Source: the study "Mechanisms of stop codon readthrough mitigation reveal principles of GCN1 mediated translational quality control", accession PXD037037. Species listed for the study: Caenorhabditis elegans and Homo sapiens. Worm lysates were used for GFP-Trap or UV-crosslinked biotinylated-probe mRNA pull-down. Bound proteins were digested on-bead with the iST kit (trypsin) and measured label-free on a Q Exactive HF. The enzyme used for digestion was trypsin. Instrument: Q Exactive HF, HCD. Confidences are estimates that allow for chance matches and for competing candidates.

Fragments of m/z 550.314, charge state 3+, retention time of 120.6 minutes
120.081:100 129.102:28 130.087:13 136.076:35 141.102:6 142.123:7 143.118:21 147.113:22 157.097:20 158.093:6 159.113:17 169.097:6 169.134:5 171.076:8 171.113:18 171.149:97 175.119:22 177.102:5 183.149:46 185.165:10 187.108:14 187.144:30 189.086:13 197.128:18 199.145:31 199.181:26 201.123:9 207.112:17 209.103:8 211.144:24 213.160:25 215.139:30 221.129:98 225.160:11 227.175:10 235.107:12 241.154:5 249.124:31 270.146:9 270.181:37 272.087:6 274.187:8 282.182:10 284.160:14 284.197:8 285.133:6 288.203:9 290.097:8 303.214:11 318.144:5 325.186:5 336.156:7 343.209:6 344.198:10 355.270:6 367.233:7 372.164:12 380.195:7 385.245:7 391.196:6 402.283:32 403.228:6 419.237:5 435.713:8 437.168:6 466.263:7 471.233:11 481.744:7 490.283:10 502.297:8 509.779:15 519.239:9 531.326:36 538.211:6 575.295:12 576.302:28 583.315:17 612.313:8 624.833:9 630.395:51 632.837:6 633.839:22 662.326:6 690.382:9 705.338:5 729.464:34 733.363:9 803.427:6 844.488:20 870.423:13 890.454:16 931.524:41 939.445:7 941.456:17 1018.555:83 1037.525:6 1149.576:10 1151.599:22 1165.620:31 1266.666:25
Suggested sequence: VGIITFSSDVVEVRK
Reliability: confident, 99%
Next best: none in contention
Calculated monoisotopic mass: 1647.9196 Da
Intensity explained: 40%
Bond coverage: 13 of 14
Protein match: VWFA domain-containing protein (CELE_T19D12.4, O76836)
Residues whose order the peaks leave open: V1-G2
Assignments: 120.081 (F immonium); 1018.555 (y9+); 630.395 (y5+); 931.524 (y8+); 270.181 (b3+); 531.326 (y4+); 729.464 (y6+); 402.283 (y3+); 1165.620 (y10+); 129.102 (a2+); 1266.666 (y11+); 633.839 (y11++); 147.113 (y1+); 844.488 (y7+); 157.097 (b2+); 583.315 (y10++); 509.779 (y9++); 130.087 (y1-NH3+); 303.214 (y2+); 690.382 (y12++); 624.833 (y11-H2O++); 290.097 (internal-SSD); 284.197 (internal-GII); 336.156 (internal-TFS); 466.263 (y8++); 385.245 (internal-GIIT); 437.168 (internal-FSSD); 272.087 (internal-SSD-H2O); 318.144 (internal-TFS-H2O)